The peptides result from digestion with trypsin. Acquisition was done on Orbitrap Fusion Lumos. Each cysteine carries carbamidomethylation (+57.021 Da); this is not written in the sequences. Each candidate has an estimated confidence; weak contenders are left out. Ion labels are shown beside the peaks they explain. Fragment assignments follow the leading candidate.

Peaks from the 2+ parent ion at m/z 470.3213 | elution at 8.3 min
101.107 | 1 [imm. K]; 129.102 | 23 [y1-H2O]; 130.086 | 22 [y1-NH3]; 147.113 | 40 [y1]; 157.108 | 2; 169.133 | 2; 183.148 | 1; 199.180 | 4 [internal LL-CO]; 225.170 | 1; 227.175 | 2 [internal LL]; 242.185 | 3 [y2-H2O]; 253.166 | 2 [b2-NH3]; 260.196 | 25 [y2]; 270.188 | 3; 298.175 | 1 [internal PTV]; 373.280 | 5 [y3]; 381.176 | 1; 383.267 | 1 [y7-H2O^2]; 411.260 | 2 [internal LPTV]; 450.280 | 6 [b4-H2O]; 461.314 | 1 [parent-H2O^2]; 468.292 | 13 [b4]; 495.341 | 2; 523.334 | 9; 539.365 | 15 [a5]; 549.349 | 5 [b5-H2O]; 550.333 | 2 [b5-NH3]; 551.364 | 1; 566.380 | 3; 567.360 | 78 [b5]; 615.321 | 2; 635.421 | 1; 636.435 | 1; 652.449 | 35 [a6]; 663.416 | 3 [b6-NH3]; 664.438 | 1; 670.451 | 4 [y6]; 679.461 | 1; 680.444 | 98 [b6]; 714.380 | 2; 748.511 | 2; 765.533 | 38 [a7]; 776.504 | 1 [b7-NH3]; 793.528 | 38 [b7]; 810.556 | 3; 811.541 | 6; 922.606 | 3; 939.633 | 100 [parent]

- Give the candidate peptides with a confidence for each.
  RLPTVLLK
How sure: 99%